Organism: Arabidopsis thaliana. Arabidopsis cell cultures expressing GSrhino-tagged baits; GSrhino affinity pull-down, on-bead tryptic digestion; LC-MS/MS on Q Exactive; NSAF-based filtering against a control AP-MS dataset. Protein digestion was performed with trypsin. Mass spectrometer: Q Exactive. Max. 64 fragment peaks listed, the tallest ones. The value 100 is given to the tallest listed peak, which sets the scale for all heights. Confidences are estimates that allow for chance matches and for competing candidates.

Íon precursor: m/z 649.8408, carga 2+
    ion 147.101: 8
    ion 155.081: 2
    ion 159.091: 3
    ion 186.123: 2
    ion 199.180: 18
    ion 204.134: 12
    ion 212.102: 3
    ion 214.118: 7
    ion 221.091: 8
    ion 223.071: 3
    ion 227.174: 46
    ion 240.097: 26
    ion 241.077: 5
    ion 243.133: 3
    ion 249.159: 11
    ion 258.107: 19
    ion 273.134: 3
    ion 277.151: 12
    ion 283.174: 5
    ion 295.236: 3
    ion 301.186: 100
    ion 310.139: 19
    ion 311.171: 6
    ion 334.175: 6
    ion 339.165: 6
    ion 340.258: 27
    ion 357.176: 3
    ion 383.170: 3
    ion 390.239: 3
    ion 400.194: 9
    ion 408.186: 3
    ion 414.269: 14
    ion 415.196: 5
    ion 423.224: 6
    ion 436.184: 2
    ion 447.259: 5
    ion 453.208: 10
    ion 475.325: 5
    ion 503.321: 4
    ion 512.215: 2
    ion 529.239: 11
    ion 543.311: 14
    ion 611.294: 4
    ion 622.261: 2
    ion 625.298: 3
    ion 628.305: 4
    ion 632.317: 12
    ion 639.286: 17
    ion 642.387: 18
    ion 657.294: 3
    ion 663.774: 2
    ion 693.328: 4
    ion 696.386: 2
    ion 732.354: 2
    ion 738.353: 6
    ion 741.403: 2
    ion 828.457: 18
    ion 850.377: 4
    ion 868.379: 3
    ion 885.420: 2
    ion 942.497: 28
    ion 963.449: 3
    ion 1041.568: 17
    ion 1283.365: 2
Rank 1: EQVNWVEIPGK
Probability: 99%
Modifications: none; Calculated mass: 1297.6667 Da; Error: +0.3 ppm; Bonds covered: 8 of 10; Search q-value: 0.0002; Observed mass: 1297.667 Da; Order not shown by the fragments: E1-Q2, G10-K11
Fragment assignments: y3 = 301.19 | y8 = 942.50 | b2-H2O = 240.10 | b2 = 258.11 | y7 = 828.46 | b5-H2O = 639.29 | y9 = 1041.57 | y4 = 414.27 | y5 = 543.31 | y2 = 204.13 | internal NWVE = 529.24 | b4-H2O = 453.21 | internal VNW = 400.19 | internal VN = 214.12 | b3-H2O = 339.17 | b6-H2O = 738.35 | y3-H2O = 283.17 | internal WVE = 415.20 | internal EI = 243.13 | immonium W = 159.09 | b5 = 657.29 | b3 = 357.18 | b7-NH3 = 868.38 | internal PG = 155.08 | y2-H2O = 186.12